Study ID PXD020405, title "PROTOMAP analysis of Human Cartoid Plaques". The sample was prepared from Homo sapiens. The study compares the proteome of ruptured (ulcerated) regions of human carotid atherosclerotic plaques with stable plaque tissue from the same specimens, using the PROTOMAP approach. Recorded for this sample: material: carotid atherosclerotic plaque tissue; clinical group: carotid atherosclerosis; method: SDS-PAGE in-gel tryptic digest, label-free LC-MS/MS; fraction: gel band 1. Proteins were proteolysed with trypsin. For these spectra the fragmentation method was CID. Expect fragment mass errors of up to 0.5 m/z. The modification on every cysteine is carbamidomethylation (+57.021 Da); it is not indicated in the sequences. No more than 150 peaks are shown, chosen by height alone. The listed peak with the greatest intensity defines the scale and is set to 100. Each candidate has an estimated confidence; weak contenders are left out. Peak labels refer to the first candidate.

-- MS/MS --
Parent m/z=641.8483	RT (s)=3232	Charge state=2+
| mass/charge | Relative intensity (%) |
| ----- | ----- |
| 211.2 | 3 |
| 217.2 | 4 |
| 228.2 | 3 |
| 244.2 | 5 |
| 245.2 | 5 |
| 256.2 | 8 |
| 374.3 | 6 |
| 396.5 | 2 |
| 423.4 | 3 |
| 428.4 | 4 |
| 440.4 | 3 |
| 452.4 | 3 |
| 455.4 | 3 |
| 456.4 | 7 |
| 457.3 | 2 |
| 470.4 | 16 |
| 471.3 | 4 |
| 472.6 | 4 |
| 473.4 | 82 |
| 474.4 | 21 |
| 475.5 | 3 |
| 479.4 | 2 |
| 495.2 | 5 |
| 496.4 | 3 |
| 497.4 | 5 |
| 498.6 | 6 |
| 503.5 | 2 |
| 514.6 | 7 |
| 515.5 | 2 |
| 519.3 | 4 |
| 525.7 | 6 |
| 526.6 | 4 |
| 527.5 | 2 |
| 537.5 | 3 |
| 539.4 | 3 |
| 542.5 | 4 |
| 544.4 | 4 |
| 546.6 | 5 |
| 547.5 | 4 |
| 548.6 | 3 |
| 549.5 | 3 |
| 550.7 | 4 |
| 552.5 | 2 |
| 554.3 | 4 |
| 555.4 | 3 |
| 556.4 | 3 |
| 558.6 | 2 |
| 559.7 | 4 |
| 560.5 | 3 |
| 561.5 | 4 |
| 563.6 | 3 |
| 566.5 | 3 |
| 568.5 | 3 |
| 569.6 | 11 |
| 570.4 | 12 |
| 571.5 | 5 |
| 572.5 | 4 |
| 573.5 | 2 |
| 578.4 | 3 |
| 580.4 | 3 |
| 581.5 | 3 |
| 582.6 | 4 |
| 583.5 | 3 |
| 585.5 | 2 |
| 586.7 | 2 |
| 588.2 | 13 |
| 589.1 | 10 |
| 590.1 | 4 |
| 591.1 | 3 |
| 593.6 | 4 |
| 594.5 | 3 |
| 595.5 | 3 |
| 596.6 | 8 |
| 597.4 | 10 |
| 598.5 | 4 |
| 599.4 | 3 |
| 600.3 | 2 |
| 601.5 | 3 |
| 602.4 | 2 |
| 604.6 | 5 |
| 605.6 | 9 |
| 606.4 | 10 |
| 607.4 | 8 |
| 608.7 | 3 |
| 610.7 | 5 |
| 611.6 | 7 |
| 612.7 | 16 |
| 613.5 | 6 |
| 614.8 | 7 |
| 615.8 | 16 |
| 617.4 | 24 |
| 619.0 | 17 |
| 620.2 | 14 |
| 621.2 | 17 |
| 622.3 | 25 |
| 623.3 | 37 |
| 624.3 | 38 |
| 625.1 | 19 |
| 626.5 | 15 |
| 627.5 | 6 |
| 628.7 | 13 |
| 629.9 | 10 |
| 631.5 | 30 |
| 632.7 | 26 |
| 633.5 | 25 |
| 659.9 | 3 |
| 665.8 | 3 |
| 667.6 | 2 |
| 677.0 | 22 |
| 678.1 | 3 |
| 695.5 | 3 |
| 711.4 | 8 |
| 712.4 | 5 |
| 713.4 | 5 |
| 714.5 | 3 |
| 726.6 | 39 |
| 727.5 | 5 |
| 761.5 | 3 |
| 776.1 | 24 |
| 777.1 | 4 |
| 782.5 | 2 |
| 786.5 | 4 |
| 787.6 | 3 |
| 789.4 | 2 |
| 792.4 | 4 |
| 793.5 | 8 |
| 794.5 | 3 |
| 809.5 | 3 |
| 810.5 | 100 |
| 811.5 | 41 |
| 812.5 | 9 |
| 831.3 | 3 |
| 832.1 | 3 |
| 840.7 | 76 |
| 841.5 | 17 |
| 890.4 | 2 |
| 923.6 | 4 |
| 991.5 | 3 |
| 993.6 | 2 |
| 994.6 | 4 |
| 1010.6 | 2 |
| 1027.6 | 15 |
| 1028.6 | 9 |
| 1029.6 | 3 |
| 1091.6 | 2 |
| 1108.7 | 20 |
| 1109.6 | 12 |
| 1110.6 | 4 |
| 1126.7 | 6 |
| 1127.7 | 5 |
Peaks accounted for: 256.2 -> b2; 473.4 -> y4; 474.4 -> y4 13C; 479.4 -> b5-H2O; 497.4 -> b5; 570.4 -> y5-H2O; 571.5 -> y5-H2O 13C; 588.2 -> y5; 695.5 -> b7; 786.5 -> y7; 793.5 -> b8-NH3; 794.5 -> b8-NH3 13C; 810.5 -> b8; 811.5 -> b8 13C; 923.6 -> b9; 994.6 -> b10; 1027.6 -> y10; 1028.6 -> y10 13C; 1091.6 -> b11-NH3; 1108.7 -> b11; 1109.6 -> b11 13C; 1126.7 -> y11; 1127.7 -> y11 13C
Call: RVPGSPTN[Deamidated]LANR 0.99
Modifications: deamidation on N8
Chemical formula: C53H91N19O18
Matched intensity: 29%
Cleavages seen: 8 of 11
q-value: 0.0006
Species: Homo sapiens
Precursor neutral mass: 1281.682 Da